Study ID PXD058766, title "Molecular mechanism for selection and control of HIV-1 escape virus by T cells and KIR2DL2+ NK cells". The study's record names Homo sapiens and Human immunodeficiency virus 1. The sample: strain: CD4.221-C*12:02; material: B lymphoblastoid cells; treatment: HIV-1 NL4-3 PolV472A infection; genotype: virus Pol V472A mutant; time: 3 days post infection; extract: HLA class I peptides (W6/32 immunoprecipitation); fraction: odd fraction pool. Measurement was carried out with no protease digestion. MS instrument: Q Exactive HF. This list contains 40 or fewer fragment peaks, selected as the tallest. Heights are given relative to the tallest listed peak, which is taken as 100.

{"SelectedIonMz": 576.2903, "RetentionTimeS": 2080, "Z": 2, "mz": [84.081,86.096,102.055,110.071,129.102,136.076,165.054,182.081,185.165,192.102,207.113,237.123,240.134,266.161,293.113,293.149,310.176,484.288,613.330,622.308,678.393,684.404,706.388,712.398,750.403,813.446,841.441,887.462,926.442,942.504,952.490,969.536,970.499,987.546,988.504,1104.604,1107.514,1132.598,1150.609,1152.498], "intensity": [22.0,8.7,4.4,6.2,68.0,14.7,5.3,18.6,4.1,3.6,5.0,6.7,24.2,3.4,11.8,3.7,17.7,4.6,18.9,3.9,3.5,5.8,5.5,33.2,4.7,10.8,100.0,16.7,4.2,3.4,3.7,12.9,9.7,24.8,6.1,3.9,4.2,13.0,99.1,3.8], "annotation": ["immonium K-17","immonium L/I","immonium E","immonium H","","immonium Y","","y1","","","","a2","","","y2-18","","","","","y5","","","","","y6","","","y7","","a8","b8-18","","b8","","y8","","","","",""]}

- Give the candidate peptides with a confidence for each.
  1) YTHKPTLEY: 99%
Apparently also in the isolation window: VIRDEVEKY (2+, m/z 575.81): 310.18 y2 | 484.29 b4 | 613.33 b5 | 712.40 b6 | 841.44 b7 | 969.54 b8